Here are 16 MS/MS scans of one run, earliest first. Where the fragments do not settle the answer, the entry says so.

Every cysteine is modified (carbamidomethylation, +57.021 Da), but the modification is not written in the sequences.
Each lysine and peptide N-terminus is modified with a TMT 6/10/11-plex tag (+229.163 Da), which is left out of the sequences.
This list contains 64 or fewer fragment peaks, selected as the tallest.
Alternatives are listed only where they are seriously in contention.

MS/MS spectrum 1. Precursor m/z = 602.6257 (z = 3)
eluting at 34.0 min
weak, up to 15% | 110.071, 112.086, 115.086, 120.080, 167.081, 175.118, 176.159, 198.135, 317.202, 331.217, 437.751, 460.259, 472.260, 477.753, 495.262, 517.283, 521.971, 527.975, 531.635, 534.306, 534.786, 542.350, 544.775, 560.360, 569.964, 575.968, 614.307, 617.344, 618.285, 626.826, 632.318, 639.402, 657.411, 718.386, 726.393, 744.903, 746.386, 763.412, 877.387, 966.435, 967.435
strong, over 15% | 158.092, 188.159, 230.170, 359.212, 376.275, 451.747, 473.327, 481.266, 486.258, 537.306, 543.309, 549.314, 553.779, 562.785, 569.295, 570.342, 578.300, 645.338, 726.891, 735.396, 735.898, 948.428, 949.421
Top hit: ETGQTRS(ph)PS(ph)PK, probability 99%
Identified fragments: 112.086 is imm. R-NH3 | 230.170 is whole tag | 331.217 is a1 | 359.212 is b1 | 376.275 is y1 | 451.747 is b6++ | 460.259 is b2 | 473.327 is y2 | 486.258 is b7-H3PO4++ | 517.283 is b3 | 534.786 is b8-H3PO4++ | 542.350 is y3-H3PO4 | 569.964 is precursor-H3PO4+++ | 617.344 is a4 | 618.285 is b9-H3PO4++ | 639.402 is y4-H3PO4 | 645.338 is b4 | 718.386 is a5 | 746.386 is b5

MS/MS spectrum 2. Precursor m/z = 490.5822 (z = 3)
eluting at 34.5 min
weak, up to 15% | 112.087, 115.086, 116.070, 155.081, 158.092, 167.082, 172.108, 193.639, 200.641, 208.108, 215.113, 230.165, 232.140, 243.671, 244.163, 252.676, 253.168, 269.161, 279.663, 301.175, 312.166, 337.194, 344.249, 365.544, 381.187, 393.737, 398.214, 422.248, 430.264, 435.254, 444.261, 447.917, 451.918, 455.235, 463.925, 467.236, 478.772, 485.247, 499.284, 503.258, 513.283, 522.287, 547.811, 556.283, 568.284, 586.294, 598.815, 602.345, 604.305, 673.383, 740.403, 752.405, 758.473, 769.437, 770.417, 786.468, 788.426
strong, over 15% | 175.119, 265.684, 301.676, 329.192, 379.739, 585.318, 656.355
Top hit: RTDALT(ph)SSPGR, probability 50%; RTDALTSS(ph)PGR, probability 40%; RTDALTS(ph)SPGR, probability 10%
Identified fragments, taking the likeliest candidate: 112.087 is imm. R-NH3 | 155.081 is internal PG | 158.092 is y1-NH3 | 175.119 is y1 | 193.639 is b1++ | 215.113 is y2-NH3 | 232.140 is y2 | 244.163 is b2++ | 301.676 is b3++ | 312.166 is y3-NH3 | 329.192 is y3 | 337.194 is b4++ | 393.737 is b5++ | 398.214 is y4-H2O | 435.254 is b6-H3PO4++ | 478.772 is b7-H3PO4++ | 485.247 is y5-H2O | 503.258 is y5 | 522.287 is b8-H3PO4++ | 585.318 is b3-NH3 | 586.294 is y6-H3PO4 | 602.345 is b3 | 656.355 is b4-NH3 | 673.383 is b4 | 758.473 is a5 | 769.437 is b5-NH3 | 770.417 is y8-H3PO4 | 786.468 is b5

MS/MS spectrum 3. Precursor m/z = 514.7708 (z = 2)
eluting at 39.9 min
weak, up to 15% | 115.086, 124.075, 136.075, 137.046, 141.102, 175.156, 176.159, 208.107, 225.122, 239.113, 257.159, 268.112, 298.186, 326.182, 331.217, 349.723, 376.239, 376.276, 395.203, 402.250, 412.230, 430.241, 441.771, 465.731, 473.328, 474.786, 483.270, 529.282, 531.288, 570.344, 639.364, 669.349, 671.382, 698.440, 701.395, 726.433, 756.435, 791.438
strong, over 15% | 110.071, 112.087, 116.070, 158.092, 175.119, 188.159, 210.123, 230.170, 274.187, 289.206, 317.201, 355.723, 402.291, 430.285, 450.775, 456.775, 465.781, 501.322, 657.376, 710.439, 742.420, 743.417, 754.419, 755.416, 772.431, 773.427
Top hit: SIASS(ph)VR, probability 75%; SIAS(ph)SVR, probability 20%
Identified fragments, taking the likeliest candidate: 112.087 is imm. R-NH3 | 158.092 is y1-NH3 | 175.119 is y1 | 230.170 is whole tag | 257.159 is y2-NH3 | 274.187 is y2 | 289.206 is a1 | 317.201 is b1 | 402.291 is a2 | 430.241 is y4-H3PO4 | 430.285 is b2 | 465.781 is precursor-H3PO4++ | 473.328 is a3 | 501.322 is b3 | 570.344 is b4-H2O | 657.376 is b5-H3PO4

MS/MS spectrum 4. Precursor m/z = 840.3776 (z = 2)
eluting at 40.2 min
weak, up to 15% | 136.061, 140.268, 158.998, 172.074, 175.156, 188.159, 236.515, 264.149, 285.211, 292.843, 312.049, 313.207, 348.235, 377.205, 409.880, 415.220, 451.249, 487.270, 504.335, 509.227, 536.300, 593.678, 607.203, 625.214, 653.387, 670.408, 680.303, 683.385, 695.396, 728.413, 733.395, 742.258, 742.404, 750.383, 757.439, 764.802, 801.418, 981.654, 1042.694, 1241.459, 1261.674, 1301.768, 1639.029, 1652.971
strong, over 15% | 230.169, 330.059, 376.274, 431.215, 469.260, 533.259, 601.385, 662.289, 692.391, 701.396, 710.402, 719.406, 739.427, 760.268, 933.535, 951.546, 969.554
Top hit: M(ox)SS(ph)PPSS(ph)PQK, probability 80%; M(ox)S(ph)SPPSS(ph)PQK, probability 15%
Identified fragments, taking the likeliest candidate: 230.169 is whole tag | 376.274 is y1 | 377.205 is b1 | 504.335 is y2 | 533.259 is b3-H3PO4 | 601.385 is y3 | 670.408 is y4-H3PO4 | 750.383 is y4-H2O | 757.439 is y5-H3PO4 | 951.546 is y7-H3PO4

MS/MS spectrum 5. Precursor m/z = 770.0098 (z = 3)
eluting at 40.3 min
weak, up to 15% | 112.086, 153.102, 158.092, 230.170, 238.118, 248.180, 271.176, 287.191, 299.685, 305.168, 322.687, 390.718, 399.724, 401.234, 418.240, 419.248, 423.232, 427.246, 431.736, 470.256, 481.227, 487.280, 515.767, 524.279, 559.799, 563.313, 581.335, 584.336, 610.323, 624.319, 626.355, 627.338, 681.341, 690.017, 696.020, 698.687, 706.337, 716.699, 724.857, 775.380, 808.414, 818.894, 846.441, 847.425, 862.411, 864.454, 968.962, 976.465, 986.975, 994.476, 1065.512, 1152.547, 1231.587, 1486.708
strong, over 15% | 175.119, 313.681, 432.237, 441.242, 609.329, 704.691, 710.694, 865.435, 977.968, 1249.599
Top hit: GNS(ph)RPGT(ph)PSAEGGSTSSTLR, probability 99%
Identified fragments: 112.086 is imm. R-NH3 | 158.092 is y1-NH3 | 175.119 is y1 | 230.170 is whole tag | 271.176 is y2-NH3 | 287.191 is b1 | 313.681 is b4-H3PO4++ | 390.718 is b6-H3PO4++ | 401.234 is b2 | 470.256 is b3-H3PO4 | 481.227 is b7-H3PO4++ | 563.313 is y5 | 626.355 is b4-H3PO4 | 808.414 is y8 | 847.425 is y9-H2O | 865.435 is y9 | 976.465 is y10-H2O | 994.476 is y10 | 1065.512 is y11 | 1152.547 is y12 | 1231.587 is y13-H2O | 1249.599 is y13 | 1486.708 is y16-H3PO4

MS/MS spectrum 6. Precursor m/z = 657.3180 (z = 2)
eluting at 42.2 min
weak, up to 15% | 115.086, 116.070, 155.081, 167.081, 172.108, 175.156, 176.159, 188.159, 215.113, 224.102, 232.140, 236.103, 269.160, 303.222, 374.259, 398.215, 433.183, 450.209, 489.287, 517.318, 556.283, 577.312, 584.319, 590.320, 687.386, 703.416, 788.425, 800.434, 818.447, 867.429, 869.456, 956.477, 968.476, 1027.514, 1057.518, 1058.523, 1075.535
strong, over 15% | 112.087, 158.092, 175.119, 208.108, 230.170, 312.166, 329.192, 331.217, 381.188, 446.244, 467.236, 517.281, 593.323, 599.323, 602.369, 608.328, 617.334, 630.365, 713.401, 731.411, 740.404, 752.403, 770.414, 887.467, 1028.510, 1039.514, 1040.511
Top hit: TDALTSS(ph)PGR, probability 98%
Identified fragments: 112.087 is imm. R-NH3 | 155.081 is internal PG | 158.092 is y1-NH3 | 175.119 is y1 | 215.113 is y2-NH3 | 230.170 is whole tag | 232.140 is y2 | 303.222 is a1 | 312.166 is y3-NH3 | 329.192 is y3 | 331.217 is b1 | 398.215 is y4-H3PO4 | 446.244 is b2 | 489.287 is a3 | 517.281 is b3 | 602.369 is a4 | 608.328 is precursor-H3PO4++ | 630.365 is b4 | 703.416 is a5 | 713.401 is b5-H2O | 731.411 is b5 | 770.414 is y8-H3PO4 | 800.434 is b6-H2O | 818.447 is b6 | 887.467 is b7-H3PO4

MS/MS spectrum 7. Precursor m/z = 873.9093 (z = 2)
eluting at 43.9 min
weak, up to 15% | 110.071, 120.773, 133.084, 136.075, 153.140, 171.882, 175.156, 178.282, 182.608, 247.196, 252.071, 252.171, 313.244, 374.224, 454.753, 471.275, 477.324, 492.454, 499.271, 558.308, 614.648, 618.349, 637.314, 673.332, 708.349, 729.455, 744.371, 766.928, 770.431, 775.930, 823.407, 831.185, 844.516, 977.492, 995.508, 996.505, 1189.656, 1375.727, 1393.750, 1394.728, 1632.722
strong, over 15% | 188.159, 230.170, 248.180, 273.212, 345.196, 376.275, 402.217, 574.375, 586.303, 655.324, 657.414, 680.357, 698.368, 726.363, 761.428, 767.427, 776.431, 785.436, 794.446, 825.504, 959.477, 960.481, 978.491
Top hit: DGPSS(ph)APAT(ph)PTK, probability 95%
Identified fragments: 230.170 is whole tag | 345.196 is b1 | 374.224 is a2 | 376.275 is y1 | 402.217 is b2 | 471.275 is a3 | 477.324 is y2 | 499.271 is b3 | 558.308 is a4 | 574.375 is y3 | 586.303 is b4 | 655.324 is b5-H3PO4 | 657.414 is y4-H3PO4 | 726.363 is b6-H3PO4 | 823.407 is b7-H3PO4 | 825.504 is y6-H3PO4 | 977.492 is y7-NH3

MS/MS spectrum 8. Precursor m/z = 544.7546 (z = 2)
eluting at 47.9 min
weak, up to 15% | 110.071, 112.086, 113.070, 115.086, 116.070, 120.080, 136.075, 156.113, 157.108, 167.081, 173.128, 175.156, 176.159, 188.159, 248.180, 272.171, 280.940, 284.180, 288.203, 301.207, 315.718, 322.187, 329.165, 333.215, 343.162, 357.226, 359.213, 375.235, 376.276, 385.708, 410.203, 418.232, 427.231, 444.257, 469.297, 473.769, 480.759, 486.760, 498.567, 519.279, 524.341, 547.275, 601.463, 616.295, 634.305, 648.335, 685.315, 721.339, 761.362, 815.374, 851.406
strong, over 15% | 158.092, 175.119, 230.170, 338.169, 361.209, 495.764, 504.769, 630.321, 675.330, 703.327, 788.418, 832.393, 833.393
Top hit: MGESS(ph)LR, probability 60%; MGES(ph)SLR, probability 40%
Identified fragments, taking the likeliest candidate: 112.086 is imm. R-NH3 | 157.108 is y1-H2O | 158.092 is y1-NH3 | 175.119 is y1 | 230.170 is whole tag | 288.203 is y2 | 333.215 is a1 | 357.226 is y3-H3PO4 | 361.209 is b1 | 418.232 is b2 | 444.257 is y4-H3PO4 | 495.764 is precursor-H3PO4++ | 519.279 is a3 | 547.275 is b3 | 616.295 is b4-H2O | 630.321 is y6-H3PO4 | 634.305 is b4 | 703.327 is b5-H3PO4

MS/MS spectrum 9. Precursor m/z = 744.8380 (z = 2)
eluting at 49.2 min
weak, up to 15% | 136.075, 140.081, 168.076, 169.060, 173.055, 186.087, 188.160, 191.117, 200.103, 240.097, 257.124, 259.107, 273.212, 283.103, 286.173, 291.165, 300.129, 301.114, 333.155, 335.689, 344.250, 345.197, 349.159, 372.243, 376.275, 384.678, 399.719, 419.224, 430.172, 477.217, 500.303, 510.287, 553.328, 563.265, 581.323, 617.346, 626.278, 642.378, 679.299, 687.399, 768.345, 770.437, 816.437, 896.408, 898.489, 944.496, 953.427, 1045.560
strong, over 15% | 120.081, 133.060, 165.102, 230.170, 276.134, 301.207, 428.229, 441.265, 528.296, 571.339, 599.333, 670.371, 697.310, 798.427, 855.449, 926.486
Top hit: AAS(ph)SAAQGAFQGN, probability 98%
Identified fragments: 120.081 is imm. F | 133.060 is y1 | 173.055 is y2-NH3 | 186.087 is internal QG | 200.103 is internal AQ | 230.170 is whole tag | 257.124 is internal AQG | 273.212 is a1 | 276.134 is internal FQ | 300.129 is y3-H2O | 301.114 is y3-NH3 | 301.207 is b1 | 333.155 is internal FQG | 344.250 is a2 | 372.243 is b2 | 441.265 is b3-H3PO4 | 528.296 is b4-H3PO4 | 599.333 is b5-H3PO4 | 626.278 is b4 | 670.371 is b6-H3PO4 | 679.299 is b5-H2O | 697.310 is b5 | 768.345 is b6 | 798.427 is b7-H3PO4 | 855.449 is b8-H3PO4 | 896.408 is b7 | 926.486 is b9-H3PO4 | 953.427 is b8

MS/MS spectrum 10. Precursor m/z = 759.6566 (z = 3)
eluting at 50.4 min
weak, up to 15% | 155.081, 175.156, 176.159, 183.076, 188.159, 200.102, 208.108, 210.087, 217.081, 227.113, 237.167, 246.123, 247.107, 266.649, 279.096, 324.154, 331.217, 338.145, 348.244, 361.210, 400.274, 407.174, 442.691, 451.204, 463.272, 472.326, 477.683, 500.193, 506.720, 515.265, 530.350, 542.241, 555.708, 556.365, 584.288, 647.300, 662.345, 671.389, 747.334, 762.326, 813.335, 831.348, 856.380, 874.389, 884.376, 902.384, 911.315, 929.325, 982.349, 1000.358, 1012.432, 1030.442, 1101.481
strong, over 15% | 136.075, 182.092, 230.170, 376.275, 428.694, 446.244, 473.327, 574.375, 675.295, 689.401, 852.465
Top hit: TDS(ph)CSS(ph)AQAQYDTPK, probability 90%; TDSCS(ph)S(ph)AQAQYDTPK, probability 5%
Identified fragments, taking the likeliest candidate: 136.075 is imm. Y | 200.102 is internal AQ | 217.081 is internal DT | 230.170 is whole tag | 237.167 is y2++ | 279.096 is internal YD | 331.217 is b1 | 376.275 is y1 | 446.244 is b2 | 473.327 is y2 | 515.265 is b3-H3PO4 | 556.365 is y3-H2O | 574.375 is y3 | 671.389 is y4-H2O | 675.295 is b4-H3PO4 | 689.401 is y4 | 762.326 is b5-H3PO4 | 852.465 is y5 | 929.325 is b6-H3PO4 | 1000.358 is b7-H3PO4

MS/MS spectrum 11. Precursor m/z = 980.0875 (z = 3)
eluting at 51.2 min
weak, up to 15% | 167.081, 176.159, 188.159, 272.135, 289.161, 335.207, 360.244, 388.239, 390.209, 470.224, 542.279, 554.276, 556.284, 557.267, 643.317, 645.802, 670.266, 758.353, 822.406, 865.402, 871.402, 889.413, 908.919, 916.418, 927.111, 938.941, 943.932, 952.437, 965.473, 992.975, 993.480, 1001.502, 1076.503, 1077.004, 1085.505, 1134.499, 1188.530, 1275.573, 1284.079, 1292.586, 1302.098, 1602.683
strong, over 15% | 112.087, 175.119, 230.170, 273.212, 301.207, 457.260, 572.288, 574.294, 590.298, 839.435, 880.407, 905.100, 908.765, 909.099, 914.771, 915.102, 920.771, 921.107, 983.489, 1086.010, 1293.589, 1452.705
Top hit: ASS(ph)DGEGTMSRPASVDGSPVS(ph)PSTNR, probability 98%
Identified fragments: 112.087 is imm. R-NH3 | 175.119 is y1 | 230.170 is whole tag | 272.135 is y2-NH3 | 273.212 is a1 | 289.161 is y2 | 301.207 is b1 | 360.244 is a2 | 388.239 is b2 | 390.209 is y3 | 457.260 is b3-H3PO4 | 470.224 is internal PASVD | 556.284 is y5-H2O | 557.267 is y5-NH3 | 572.288 is b4-H3PO4 | 574.294 is y5 | 643.317 is y6-H3PO4 | 645.802 is b11-H3PO4++ | 670.266 is b4 | 758.353 is b6-H3PO4 | 839.435 is y8-H3PO4 | 880.407 is b16-H3PO4++ | 908.919 is b17-H3PO4++ | 916.418 is b8-H3PO4 | 952.437 is b18-H3PO4++ | 983.489 is y10-H3PO4 | 992.975 is y20-H3PO4++ | 993.480 is y20-H3PO4++ iso1 | 1086.010 is y22-H3PO4++ | 1134.499 is b10-H3PO4 | 1452.705 is y15-H3PO4

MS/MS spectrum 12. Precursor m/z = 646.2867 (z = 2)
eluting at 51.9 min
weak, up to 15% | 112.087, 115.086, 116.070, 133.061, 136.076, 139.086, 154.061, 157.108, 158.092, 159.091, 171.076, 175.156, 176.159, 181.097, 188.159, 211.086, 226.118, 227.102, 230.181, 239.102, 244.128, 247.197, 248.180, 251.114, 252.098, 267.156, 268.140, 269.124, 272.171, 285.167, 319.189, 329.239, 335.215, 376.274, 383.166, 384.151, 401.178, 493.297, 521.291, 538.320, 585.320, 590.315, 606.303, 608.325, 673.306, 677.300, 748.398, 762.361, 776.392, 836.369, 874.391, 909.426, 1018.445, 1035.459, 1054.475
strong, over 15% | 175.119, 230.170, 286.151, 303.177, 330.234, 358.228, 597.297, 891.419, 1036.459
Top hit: QYS(ph)WDQR, probability 99%
Identified fragments: 112.087 is imm. R-NH3 | 136.076 is imm. Y | 157.108 is y1-H2O | 158.092 is y1-NH3 | 159.091 is imm. W | 175.119 is y1 | 230.170 is whole tag | 285.167 is y2-H2O | 286.151 is y2-NH3 | 303.177 is y2 | 330.234 is a1 | 358.228 is b1 | 401.178 is y3-NH3 | 493.297 is a2 | 521.291 is b2 | 590.315 is b3-H3PO4 | 597.297 is precursor-H3PO4++ | 673.306 is y5-H3PO4 | 776.392 is b4-H3PO4 | 836.369 is y6-H3PO4 | 891.419 is b5-H3PO4

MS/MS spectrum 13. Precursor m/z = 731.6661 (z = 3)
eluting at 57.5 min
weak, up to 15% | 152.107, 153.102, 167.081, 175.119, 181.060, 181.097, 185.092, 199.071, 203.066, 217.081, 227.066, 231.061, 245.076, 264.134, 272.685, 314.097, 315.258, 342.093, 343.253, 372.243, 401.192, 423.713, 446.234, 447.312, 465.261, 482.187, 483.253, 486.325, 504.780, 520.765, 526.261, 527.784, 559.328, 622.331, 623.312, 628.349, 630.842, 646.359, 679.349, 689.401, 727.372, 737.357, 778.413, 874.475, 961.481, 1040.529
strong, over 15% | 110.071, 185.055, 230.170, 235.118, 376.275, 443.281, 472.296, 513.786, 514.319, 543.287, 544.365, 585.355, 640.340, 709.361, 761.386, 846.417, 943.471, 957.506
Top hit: LESSDLT(ph)PPHS(ph)PPPSSR, probability 99%
Identified fragments: 110.071 is imm. H | 167.081 is internal PS-H2O | 175.119 is y1 | 185.055 is internal SD-H2O | 185.092 is internal PS | 199.071 is internal ES-H2O | 203.066 is internal SD | 217.081 is internal ES | 230.170 is whole tag | 235.118 is internal PH | 315.258 is a1 | 343.253 is b1 | 423.713 is y8-H3PO4++ | 446.234 is y4 | 472.296 is b2 | 520.765 is y10-H3PO4++ | 526.261 is y5-NH3 | 543.287 is y5 | 559.328 is b3 | 622.331 is y6-H2O | 623.312 is y6-NH3 | 628.349 is b4-H2O | 640.340 is y6 | 646.359 is b4 | 709.361 is y7-H3PO4 | 761.386 is b5 | 846.417 is y8-H3PO4 | 874.475 is b6 | 943.471 is y9-H3PO4 | 957.506 is b7-H3PO4 | 1040.529 is y10-H3PO4

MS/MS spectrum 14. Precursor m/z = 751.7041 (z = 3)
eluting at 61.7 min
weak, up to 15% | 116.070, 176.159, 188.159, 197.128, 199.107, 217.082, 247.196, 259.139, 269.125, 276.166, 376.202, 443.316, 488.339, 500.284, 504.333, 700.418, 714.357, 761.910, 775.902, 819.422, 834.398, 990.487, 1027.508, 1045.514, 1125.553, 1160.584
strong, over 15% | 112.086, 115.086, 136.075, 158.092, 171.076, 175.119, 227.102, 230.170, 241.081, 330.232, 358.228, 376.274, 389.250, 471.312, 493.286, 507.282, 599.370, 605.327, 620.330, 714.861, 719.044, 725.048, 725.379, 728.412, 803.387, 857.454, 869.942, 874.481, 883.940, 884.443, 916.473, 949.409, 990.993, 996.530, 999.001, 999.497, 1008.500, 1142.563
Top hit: QLQEERPELS(ph)ESELTR, probability 95%; QLQEERPELSES(ph)ELTR, probability 5%
Identified fragments, taking the likeliest candidate: 112.086 is imm. R-NH3 | 158.092 is y1-NH3 | 175.119 is y1 | 199.107 is internal PE-CO | 217.082 is internal ES | 227.102 is internal PE | 230.170 is whole tag | 259.139 is y2-NH3 | 276.166 is y2 | 330.232 is a1 | 358.228 is b1 | 389.250 is y3 | 443.316 is a2 | 471.312 is b2 | 500.284 is y4-H2O | 507.282 is b6++ | 599.370 is b3 | 605.327 is y5 | 620.330 is b8++ | 700.418 is a4 | 714.357 is y12-H3PO4++ | 714.861 is y12-H3PO4++ iso1 | 719.044 is precursor-H3PO4+++ | 728.412 is b4 | 775.902 is b11-H3PO4++ | 803.387 is y7-H3PO4 | 819.422 is b12-H3PO4++ | 857.454 is b5 | 883.940 is b13-H3PO4++ | 884.443 is b13-H3PO4++ iso1 | 916.473 is y8-H3PO4 | 996.530 is b6-NH3 | 1045.514 is y9-H3PO4 | 1142.563 is y10-H3PO4

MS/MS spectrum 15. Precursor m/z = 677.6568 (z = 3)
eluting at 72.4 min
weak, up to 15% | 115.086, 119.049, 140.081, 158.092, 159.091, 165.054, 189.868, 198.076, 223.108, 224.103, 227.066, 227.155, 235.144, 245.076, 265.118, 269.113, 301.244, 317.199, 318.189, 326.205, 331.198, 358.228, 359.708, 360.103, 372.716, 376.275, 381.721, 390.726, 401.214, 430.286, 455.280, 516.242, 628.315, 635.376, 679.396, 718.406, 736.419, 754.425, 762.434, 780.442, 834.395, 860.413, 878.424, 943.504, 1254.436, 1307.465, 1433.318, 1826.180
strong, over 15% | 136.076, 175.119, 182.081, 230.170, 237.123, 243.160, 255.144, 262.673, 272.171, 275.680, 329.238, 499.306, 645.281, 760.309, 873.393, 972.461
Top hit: VTS(ph)PTTYVLDEDEPR, probability 90%
Identified fragments: 136.076 is imm. Y | 158.092 is y1-NH3 | 175.119 is y1 | 227.066 is internal DE-H2O | 230.170 is whole tag | 237.123 is internal TY-CO | 245.076 is internal DE | 255.144 is y2-NH3 | 265.118 is internal TY | 272.171 is y2 | 301.244 is a1 | 329.238 is b1 | 360.103 is internal DED | 401.214 is y3 | 430.286 is b2 | 499.306 is b3-H3PO4 | 516.242 is y4 | 645.281 is y5 | 760.309 is y6 | 873.393 is y7 | 878.424 is b6-H2O | 972.461 is y8

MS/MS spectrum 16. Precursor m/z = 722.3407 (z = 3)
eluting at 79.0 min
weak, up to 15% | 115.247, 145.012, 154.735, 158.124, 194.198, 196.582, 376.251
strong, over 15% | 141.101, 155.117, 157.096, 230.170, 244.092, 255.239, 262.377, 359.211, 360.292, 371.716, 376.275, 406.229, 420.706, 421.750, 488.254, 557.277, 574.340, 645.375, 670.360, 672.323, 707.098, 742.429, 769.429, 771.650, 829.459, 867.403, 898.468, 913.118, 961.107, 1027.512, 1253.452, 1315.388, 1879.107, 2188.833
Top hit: EES(ph)LVEELSPAS(ph)EK, probability 99%
Identified fragments: 230.170 is whole tag | 359.211 is b1 | 371.716 is y5-H3PO4++ | 376.275 is y1 | 420.706 is y5++ | 488.254 is b2 | 557.277 is b3-H3PO4 | 574.340 is y3-H3PO4 | 645.375 is y4-H3PO4 | 670.360 is b4-H3PO4 | 742.429 is y5-H3PO4 | 769.429 is b5-H3PO4 | 829.459 is y6-H3PO4 | 867.403 is b5 | 898.468 is b6-H3PO4 | 1027.512 is b7-H3PO4

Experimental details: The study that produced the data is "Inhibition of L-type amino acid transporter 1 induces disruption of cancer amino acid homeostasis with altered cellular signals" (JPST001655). The biological material was derived from Homo sapiens. Sample conditions: material: biliary tract cancer cells; strain: KKU-100; time: 30 min; extract: Fe(III)-IMAC phosphopeptide enrichment. The proteins were cleaved with trypsin. The mass spectrometer used for acquisition was Q Exactive.